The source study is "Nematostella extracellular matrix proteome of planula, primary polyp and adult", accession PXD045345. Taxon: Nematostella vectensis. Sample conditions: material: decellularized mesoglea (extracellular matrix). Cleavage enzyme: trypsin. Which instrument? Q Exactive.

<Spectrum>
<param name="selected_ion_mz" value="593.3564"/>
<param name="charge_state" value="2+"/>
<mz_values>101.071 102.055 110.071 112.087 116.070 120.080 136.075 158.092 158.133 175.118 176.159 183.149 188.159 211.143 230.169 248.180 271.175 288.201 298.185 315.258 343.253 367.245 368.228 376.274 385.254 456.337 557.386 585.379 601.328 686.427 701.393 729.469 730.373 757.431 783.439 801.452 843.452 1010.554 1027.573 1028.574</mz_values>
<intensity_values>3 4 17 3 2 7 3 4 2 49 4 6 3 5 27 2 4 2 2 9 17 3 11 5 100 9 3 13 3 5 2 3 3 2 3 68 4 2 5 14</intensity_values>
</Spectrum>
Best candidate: [+229.1629]-LLETDPLR
How sure: high
Runners-up: n/a
Modifications: a TMT 6/10/11-plex tag on the N-terminus | Formula: C50[13C]4H93N12[15N]O16 | Precursor error: +1.2 ppm | Intensity explained: 81% | Cleavages seen: 7 of 7 | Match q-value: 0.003 | Neutral mass: 1184.698 Da | Order not fixed by the main ion series: none
Assignments: 102.055 immonium E, 112.087 immonium R-NH3, 158.092 y1-NH3, 175.118 y1, 183.149 internal-PL-CO, 211.143 internal-PL, 230.169 tag ion, 271.175 y2-NH3, 288.201 y2, 315.258 a1, 343.253 b1, 367.245 y3-H2O, 368.228 y3-NH3, 385.254 y3, 456.337 b2, 557.386 a3, 585.379 b3, 601.328 y5, 686.427 b4, 730.373 y6, 783.439 b5-H2O, 801.452 b5, 843.452 y7